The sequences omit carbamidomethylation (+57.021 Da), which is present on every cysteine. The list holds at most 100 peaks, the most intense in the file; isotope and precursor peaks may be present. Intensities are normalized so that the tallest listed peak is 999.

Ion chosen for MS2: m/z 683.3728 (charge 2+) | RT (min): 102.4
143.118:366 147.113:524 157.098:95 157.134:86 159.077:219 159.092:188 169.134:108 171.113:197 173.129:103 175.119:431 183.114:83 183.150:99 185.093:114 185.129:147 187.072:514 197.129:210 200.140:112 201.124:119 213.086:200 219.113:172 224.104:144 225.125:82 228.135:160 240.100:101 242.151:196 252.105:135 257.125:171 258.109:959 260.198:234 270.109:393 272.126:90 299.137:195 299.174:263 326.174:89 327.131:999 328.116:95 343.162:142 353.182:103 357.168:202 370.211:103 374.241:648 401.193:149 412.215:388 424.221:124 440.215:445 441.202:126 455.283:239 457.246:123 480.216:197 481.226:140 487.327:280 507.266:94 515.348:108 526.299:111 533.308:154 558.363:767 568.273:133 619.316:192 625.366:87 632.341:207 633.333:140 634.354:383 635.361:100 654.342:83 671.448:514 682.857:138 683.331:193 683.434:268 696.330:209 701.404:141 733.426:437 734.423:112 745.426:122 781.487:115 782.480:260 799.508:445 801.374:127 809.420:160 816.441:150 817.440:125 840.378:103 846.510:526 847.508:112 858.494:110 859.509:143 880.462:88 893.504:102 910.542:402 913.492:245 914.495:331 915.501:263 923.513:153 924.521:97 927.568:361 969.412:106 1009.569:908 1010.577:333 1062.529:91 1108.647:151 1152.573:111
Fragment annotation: 175.12 y1, 533.31 y5, 634.35 y6, 733.43 y7, 846.51 y8, 1009.57 y9, 1108.65 y10, 187.07 b2, 258.11 b3, 633.33 b6, 240.10 b3-H2O, 159.08 a2, 242.15 internal-AAV, 635.36 y6+i, 734.42 y7+i, 847.51 y8+i, 1010.58 y9+i
Rank 1: DAAVYLVTSLASR
Confidence in the match: very strong, 99%
Next best: none close
Calculated monoisotopic mass: 1364.7300 Da | Bond coverage: 8 of 12 | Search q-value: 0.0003 | Precursor neutral mass: 1364.731 Da

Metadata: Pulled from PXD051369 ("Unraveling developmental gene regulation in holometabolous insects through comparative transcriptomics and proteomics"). The material is from Bombyx mori. Experimental condition: material: whole animal; time: pupa, day 3 post-pupation; stage: pupa. Protease for the digest: trypsin. The peptide ions were fragmented by HCD; the mass spectrometer was Orbitrap Exploris 480.